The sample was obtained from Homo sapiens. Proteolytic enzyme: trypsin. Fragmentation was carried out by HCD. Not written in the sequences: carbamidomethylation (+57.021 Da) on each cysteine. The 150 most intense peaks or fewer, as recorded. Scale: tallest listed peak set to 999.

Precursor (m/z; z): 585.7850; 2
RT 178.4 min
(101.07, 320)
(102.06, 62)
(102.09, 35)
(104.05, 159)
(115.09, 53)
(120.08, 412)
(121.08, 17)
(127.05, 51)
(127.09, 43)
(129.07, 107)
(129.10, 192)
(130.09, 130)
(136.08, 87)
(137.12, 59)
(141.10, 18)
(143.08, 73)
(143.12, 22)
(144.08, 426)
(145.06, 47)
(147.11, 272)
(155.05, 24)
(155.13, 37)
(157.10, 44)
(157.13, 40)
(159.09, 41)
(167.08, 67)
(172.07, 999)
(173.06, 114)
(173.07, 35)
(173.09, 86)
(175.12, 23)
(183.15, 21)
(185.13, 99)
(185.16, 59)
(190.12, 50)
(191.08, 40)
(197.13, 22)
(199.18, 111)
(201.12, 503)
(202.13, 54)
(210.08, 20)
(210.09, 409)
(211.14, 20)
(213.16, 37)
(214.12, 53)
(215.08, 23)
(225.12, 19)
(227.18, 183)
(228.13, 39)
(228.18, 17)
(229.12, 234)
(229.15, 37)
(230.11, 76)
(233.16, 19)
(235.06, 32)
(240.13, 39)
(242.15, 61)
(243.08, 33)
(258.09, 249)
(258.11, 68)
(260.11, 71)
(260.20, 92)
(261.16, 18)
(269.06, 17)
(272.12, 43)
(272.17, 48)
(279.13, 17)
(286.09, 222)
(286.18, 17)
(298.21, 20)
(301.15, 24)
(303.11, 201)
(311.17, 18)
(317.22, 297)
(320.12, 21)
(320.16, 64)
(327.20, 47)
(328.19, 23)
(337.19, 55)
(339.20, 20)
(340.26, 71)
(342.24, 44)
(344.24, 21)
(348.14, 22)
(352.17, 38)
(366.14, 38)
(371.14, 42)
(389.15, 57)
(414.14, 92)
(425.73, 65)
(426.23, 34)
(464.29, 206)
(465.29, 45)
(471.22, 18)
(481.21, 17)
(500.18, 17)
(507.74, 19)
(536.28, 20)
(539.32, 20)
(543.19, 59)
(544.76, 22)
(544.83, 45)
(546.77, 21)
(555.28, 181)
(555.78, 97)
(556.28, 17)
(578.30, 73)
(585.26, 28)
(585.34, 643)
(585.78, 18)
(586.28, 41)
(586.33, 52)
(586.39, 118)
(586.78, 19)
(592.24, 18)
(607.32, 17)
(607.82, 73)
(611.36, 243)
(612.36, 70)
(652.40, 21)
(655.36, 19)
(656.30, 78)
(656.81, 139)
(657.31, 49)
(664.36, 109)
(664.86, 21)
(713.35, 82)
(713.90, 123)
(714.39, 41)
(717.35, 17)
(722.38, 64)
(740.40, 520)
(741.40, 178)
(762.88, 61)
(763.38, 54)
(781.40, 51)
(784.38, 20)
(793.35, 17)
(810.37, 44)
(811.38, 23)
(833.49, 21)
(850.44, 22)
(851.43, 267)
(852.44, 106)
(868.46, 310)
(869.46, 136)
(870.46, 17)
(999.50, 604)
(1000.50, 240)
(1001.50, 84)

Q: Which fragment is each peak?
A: y1 +K 147.11 | y2 +L 260.20 | y3 +G 317.22 | y4 +F 464.29 | y5 +F 611.36 | y6 +E 740.40 | y7 +Q 868.46 | y8 +M 999.50 | b1 +[+43.0058]-Q 172.07 | b2 +M 303.11 | y1-H2O 129.10 | y1-NH3 130.09 | y6-H2O 722.38 | y7-H2O 850.44 | y7-NH3 851.43 | y7-H2O++ 425.73 | b2-NH3 286.09 | b3-NH3 414.14 | b4-NH3 543.19 | a1 144.08 | internal-QE-CO 230.11 | internal-QE 258.11 | internal-MQ 260.11 | internal-FFG 352.17 | internal-MQE-H2O 371.14 | internal-MQE 389.15 | internal-EFFG 481.21 | imm(Q) 101.07 | imm(E) 102.06 | imm(M) 104.05 | imm(F) 120.08 | imm(F) iso1 121.08 | b1 iso1 173.07 | y4 iso1 465.29 | y5 iso1 612.36 | y6 iso1 741.40 | y7-NH3 iso1 852.44 | y7 iso1 869.46 | y7 iso2 870.46 | y8 iso1 1000.50 | y8 iso2 1001.50

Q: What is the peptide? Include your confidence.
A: [+43.0058]-QMQEFFGLK
Posterior probability: 0.99